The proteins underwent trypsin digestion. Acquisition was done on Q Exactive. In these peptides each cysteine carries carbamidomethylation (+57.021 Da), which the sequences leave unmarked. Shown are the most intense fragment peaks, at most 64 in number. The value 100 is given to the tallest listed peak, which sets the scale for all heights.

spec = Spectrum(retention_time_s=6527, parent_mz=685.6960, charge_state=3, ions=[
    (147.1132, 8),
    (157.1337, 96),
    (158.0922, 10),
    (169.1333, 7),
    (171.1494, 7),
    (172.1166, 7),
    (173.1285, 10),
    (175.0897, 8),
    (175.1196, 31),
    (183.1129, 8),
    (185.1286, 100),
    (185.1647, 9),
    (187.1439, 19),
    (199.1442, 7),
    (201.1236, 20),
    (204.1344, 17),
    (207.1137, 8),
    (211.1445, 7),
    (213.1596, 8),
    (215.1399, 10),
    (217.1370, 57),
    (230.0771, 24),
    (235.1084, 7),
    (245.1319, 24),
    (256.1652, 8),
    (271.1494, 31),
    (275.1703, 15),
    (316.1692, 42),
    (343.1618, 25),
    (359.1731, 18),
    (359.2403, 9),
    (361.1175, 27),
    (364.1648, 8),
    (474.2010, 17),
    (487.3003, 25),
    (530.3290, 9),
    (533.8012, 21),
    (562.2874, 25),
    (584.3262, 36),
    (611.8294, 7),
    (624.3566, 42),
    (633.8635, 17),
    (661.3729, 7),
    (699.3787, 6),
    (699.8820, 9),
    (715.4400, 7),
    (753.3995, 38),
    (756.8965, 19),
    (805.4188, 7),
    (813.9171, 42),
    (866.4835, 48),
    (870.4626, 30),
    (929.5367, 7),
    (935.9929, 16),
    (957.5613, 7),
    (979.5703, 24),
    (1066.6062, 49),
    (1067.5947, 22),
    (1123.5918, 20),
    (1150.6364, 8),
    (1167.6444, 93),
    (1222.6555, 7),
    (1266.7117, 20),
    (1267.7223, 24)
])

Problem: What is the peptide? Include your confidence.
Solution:
* LAMLNN(+0.98)MVTSLLEHQAIR [high]

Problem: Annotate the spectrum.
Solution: 157.1337 [a2]; 158.0922 [y1-NH3]; 173.1285 [internal-VT-CO]; 175.1196 [y1]; 183.1129 [internal-VT-H2O]; 185.1286 [b2]; 201.1236 [internal-VT]; 217.1370 [internal-ML-CO]; 230.0771 [internal-NN(+0.98)]; 245.1319 [internal-ML]; 316.1692 [b3]; 343.1618 [internal-LNN(+0.98)]; 359.1731 [internal-MLN]; 359.2403 [y3]; 361.1175 [internal-NN(+0.98)M]; 474.2010 [internal-MLNN(+0.98)]; 487.3003 [y4]; 533.8012 [y9^2]; 584.3262 [y10^2]; 624.3566 [y5]; 633.8635 [y11^2]; 699.3787 [y12^2]; 699.8820 [y12^2 isotope]; 753.3995 [y6]; 756.8965 [y13^2]; 813.9171 [y14^2]; 866.4835 [y7]; 870.4626 [y15^2]; 935.9929 [y16^2]; 979.5703 [y8]; 1066.6062 [y9]; 1150.6364 [y10-NH3]; 1167.6444 [y10]; 1266.7117 [y11]; 1267.7223 [y11 isotope]